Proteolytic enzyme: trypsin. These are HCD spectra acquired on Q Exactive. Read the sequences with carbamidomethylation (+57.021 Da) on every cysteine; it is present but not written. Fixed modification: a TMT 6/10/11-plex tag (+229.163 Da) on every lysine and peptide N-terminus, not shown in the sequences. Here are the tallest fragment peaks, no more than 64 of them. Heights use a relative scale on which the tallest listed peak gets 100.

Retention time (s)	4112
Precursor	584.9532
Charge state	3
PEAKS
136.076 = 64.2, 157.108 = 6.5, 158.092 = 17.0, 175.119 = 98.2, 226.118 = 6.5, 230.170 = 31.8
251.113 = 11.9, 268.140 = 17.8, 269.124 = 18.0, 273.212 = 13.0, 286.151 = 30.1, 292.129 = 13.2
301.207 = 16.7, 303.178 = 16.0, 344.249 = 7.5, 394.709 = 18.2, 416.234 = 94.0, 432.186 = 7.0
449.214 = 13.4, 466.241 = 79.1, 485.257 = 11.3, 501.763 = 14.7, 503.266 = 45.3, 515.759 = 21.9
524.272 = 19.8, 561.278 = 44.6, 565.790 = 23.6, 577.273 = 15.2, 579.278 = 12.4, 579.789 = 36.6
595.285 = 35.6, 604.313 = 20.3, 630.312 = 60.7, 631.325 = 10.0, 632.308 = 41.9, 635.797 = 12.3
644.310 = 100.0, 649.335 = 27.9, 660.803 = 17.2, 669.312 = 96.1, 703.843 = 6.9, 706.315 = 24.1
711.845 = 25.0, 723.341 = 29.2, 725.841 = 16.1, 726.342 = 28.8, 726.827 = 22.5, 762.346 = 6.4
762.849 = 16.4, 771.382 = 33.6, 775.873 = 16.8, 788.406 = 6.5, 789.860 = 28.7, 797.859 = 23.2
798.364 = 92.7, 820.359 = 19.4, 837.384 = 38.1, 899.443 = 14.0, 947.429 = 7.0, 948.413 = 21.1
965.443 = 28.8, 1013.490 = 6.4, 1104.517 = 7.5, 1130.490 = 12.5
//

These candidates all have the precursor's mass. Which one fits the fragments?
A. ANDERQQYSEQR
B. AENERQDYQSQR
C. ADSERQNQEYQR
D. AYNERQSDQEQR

C, that is, ADSERQNQEYQR.

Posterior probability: 0.99
Fragment assignments: immonium Y = 136.076; y1-H2O+ = 157.108; y1-NH3+ = 158.092; y1+ = 175.119; tag ion = 230.170; a1+ = 273.212; y2-NH3+ = 286.151; YQ internal = 292.129; b1+ = 301.207; y2+ = 303.178; b5++ = 394.709; b2+ = 416.234; y3-NH3+ = 449.214; y3+ = 466.241; b3-H2O+ = 485.257; b3+ = 503.266; b7++ = 515.759; y8++ = 561.278; y4-H2O+ = 577.273; p-NH3+++ = 579.278; b8++ = 579.789; y4+ = 595.285; a4+ = 604.313; b4+ = 632.308; b9-NH3++ = 635.797; b9++ = 644.310; y10-NH3++ = 660.803; y10++ = 669.312; y5-NH3+ = 706.315; y5+ = 723.341; b10++ = 725.841; y11++ = 726.827; b5-NH3+ = 771.382; b5+ = 788.406; y6-NH3+ = 820.359; y6+ = 837.384; b6-NH3+ = 899.443; y7-H2O+ = 947.429; y7-NH3+ = 948.413; y7+ = 965.443; b7-NH3+ = 1013.490; y8-NH3+ = 1104.517